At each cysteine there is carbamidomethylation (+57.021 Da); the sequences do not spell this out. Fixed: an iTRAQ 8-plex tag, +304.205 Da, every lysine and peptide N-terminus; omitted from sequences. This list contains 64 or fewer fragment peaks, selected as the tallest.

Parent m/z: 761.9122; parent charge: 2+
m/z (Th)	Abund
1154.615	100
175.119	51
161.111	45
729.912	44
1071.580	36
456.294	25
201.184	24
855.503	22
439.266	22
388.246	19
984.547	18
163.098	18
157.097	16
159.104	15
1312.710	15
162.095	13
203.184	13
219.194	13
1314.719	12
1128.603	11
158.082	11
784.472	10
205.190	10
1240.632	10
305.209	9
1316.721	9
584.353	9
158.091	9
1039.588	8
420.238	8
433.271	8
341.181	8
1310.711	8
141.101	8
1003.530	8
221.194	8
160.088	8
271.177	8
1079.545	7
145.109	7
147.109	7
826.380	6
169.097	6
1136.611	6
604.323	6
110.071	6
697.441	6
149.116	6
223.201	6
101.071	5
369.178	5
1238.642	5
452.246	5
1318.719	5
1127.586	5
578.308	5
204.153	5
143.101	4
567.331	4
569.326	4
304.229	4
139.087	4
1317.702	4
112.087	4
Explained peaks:
imm(Q) 101.071
imm(R-NH3) 112.087
y1-NH3 158.091
y1 175.119
y2-NH3 271.177
y4-NH3 439.266
b1 452.246
y4 456.294
y5-NH3 567.331
y5 584.353
b3-CH4SO 604.323
y6 697.441
parent-CH4SO++ 729.912
y7 784.472
b5 826.380
y8 855.503
y9 984.547
b7-CH4SO 1003.530
y10 1071.580
ID: M[Oxidation]SEASIQPALR, very strong, 99%
PTMs: oxidation on M1
Precursor error: -1.9 ppm
Bond coverage: 8 of 10
Source protein: Signal recognition particle SRP54 helical bundle domain-containing protein (PTTT1_LOCUS37616, A0A8J9X633)
Species: Phaeodactylum tricornutum
Precursor neutral mass: 1521.810 Da

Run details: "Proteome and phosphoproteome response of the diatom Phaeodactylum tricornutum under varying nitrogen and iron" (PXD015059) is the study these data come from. Species: Phaeodactylum tricornutum. Conditions of this sample: material: cells. Digestion protease: trypsin. For these measurements the instrument was LTQ Orbitrap Velos.